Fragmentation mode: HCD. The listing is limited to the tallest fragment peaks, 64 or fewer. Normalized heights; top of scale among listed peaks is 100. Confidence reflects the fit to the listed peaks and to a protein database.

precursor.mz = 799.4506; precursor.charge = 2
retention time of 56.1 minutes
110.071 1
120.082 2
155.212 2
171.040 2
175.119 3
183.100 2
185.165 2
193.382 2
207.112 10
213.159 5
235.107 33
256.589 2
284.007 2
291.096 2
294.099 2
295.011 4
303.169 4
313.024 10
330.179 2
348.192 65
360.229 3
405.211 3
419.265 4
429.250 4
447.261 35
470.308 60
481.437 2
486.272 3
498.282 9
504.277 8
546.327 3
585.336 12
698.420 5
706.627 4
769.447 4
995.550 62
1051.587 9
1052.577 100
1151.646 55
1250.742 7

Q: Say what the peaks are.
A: 175.119 = y1+ | 470.308 = y4+ | 585.336 = y5+ | 698.420 = y6+ | 995.550 = y9+ | 498.282 = y9++ | 1052.577 = y10+ | 1151.646 = y11+ | 235.107 = b2+ | 348.192 = b3+ | 447.261 = b4+ | 546.327 = b5+ | 330.179 = b3-H2O+ | 429.250 = b4-H2O+ | 207.112 = a2+ | 419.265 = a4+ | 185.165 = int(LV-CO) | 213.159 = int(LV) | 360.229 = int(FLV) | 120.082 = imm F

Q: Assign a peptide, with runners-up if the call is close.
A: SFLVVGPQ[Deamidated]ALDPVVR
Match probability: 0.99

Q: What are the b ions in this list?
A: b2, b3, b4 and b5.

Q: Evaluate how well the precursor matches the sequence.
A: From the calculated m/z, 799.4510, an error of -0.6 ppm follows.

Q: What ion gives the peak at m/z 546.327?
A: Assignment for m/z 546.327: b5+, i.e. the first 5 residues (SFLVV), charge 1+.

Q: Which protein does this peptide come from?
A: Haloacid dehalogenase-like hydrolase domain-containing protein 3 (HDHD3, Q9BSH5), residues 208 to 222.